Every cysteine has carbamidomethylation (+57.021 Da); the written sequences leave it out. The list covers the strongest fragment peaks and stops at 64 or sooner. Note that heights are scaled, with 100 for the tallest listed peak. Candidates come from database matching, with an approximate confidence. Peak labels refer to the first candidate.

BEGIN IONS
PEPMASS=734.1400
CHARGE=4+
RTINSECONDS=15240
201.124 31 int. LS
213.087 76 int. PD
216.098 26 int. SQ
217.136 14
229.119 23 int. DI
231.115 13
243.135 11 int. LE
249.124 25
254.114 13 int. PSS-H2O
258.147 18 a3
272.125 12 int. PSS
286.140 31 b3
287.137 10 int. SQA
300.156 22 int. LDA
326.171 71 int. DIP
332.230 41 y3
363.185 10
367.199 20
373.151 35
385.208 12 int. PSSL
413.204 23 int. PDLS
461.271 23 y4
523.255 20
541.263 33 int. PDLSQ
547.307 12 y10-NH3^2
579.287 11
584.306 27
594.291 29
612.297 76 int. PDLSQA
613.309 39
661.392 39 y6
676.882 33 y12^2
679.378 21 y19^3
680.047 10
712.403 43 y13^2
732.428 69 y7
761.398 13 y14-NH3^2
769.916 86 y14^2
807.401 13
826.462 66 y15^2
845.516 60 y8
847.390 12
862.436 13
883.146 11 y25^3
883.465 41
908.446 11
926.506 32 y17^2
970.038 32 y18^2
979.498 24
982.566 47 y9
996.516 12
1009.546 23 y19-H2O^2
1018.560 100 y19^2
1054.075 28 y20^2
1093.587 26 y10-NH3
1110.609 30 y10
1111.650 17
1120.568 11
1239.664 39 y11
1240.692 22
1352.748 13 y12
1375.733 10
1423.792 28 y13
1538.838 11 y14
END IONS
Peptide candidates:
1. GDIPDLSQAPSSLLDALEQHLASLEGKK selected as M+1 (good)
Modifications: none; Calculated monoisotopic mass: 2931.5189 Da; Protein match: Phosphatidylinositol-binding clathrin assembly protein (PICALM, Q13492); Protein's organism: Homo sapiens; Stretches of unproven order: G1-I3, P4-Q8, S12-L13, S23-L24, G26-K28

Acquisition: The sample originates from Homo sapiens. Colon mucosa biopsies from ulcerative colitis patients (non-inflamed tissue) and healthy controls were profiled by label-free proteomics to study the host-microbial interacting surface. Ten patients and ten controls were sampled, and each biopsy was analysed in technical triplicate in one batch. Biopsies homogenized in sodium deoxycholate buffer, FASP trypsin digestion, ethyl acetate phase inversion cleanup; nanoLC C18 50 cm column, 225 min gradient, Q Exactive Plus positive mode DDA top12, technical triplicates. Recorded for this sample: material: colon mucosa biopsy (sigmoid); clinical group: healthy control; method: nanoLC C18, Q Exactive Plus, positive DDA, label-free. Enzyme used for proteolysis: trypsin. Fragment ions were generated by HCD.